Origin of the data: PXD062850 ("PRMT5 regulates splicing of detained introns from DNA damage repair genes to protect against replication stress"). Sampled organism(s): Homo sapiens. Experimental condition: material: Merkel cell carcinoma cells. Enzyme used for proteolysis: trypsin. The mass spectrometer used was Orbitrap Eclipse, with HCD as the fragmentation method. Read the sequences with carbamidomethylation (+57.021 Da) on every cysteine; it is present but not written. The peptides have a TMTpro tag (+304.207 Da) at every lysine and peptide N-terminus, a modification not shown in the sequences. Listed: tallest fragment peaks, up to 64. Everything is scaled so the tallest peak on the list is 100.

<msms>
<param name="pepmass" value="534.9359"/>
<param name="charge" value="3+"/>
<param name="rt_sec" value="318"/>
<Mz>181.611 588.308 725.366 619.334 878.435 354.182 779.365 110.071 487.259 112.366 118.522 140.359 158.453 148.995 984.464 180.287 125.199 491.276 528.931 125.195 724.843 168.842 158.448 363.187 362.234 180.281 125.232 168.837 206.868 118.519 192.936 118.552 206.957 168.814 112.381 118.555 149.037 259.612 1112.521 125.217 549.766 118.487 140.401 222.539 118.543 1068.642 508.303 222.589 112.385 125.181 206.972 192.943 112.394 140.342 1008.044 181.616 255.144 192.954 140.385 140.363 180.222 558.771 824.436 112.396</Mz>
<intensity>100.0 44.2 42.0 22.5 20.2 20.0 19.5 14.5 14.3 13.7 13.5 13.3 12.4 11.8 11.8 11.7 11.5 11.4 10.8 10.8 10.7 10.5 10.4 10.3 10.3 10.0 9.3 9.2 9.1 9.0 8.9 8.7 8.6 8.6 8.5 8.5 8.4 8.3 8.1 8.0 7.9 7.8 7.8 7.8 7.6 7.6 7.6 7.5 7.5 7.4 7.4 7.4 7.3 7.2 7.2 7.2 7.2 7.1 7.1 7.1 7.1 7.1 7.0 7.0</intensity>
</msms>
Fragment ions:
  487.259 y5
  588.308 y6
  725.366 y7
  363.187 y7²⁺
  824.436 y8
  984.464 y9
  1112.521 y10
  362.234 b1
  491.276 b2
  619.334 b3
  779.365 b4
  878.435 b5
  558.771 b7²⁺
  255.144 y2-NH3
  354.182 y7-H2O²⁺
  549.766 b7-H2O²⁺
  528.931 precursor-H2O³⁺
  110.071 immonium H
Ranking:
* GEQCVHTASGPR (secure, 99%)
Formula: C59[13C]7H108N20[15N]2O22S
Calculated monoisotopic mass: 1601.7905 Da
Explained intensity: 37%
Bond coverage: 7 of 11
Protein's organism: Homo sapiens
Observed mass: 1601.786 Da